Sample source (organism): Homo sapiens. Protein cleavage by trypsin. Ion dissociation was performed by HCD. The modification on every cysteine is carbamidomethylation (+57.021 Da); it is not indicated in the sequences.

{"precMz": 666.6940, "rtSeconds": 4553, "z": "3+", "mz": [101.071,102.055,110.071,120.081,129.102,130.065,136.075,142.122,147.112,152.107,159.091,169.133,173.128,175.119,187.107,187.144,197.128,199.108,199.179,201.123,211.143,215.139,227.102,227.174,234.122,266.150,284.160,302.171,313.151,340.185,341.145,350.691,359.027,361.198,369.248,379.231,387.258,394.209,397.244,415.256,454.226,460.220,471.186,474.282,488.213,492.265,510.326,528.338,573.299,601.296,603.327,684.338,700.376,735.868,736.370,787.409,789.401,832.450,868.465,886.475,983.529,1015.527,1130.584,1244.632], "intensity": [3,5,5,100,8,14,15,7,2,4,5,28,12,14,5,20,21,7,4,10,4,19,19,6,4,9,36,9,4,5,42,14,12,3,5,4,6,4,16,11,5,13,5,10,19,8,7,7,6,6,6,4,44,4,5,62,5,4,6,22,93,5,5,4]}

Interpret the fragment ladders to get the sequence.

Precursor: m/z 666.6940; charge: 3+; neutral mass: 1997.060 Da.

From a start of water plus a proton (19.018), the y ions read from the C-terminal end:
y1 175.119: +156.101 = R
y2 361.198: +186.079 = W
y3 474.282: +113.084 = L/I
y4 603.327: +129.045 = E
y5 700.376: +97.049 = P
y6 787.409: +87.033 = S
y7 886.475: +99.066 = V
y8 983.529: +97.054 = P
y9 1130.584: +147.055 = F
y10 1244.632: +114.048 = N
From the final y ion to the full peptide (MH+): 753.44 = a gap, not read here

Take a proton (1.007) as the start and read the b series from the N-terminus:
b2 215.139: +214.132 = a gap (could be L/I + T, in either order)
b3 302.171: +87.032 = S
b4 415.256: +113.085 = L/I
b5 528.338: +113.082 = L/I
b? 868.465: +340.127 = a gap, not read here

Joining the ladders at b 528.338 and y 1244.632: 226.10 = a gap (could be E + P, in either order)

Result: (214.132 Da)SLL(226.10 Da)NFPVSPELWR, incomplete where a mass is shown. Each L may be isoleucine.

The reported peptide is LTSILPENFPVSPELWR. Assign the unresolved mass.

214.132 Da is LT, whose residues add up to 214.132.
226.10 Da is PE, whose residues add up to 226.095.
Its calculated mass is 1997.062 Da, and the precursor gives 1997.060.

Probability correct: 0.99
Peak annotations:
m/z 102.06: immonium E
m/z 120.08: immonium F
m/z 159.09: immonium W
m/z 173.13: internal-SI-CO
m/z 175.12: y1
m/z 187.11: internal-VS
m/z 187.14: a2
m/z 197.13: b2-H2O
m/z 199.11: internal-PE-CO
m/z 199.18: internal-IL-CO
m/z 201.12: internal-SI
m/z 211.14: internal-LP
m/z 215.14: b2
m/z 227.10: internal-PE
m/z 227.17: internal-IL
m/z 284.16: b3-H2O
m/z 302.17: b3
m/z 340.19: internal-LPE
m/z 341.15: internal-PEN
m/z 350.69: y5++
m/z 361.20: y2
m/z 387.26: a4
m/z 394.21: y6++
m/z 397.24: b4-H2O
m/z 415.26: b4
m/z 454.23: internal-LPEN
m/z 474.28: y3
m/z 488.21: internal-PENF
m/z 492.27: y8++
m/z 510.33: b5-H2O
m/z 528.34: b5
m/z 603.33: y4
m/z 684.34: internal-PENFPV
m/z 700.38: y5
m/z 735.87: y12++
m/z 736.37: y12++ isotope
m/z 787.41: y6
m/z 868.47: b8
m/z 886.48: y7
m/z 983.53: y8
m/z 1130.58: y9
m/z 1244.63: y10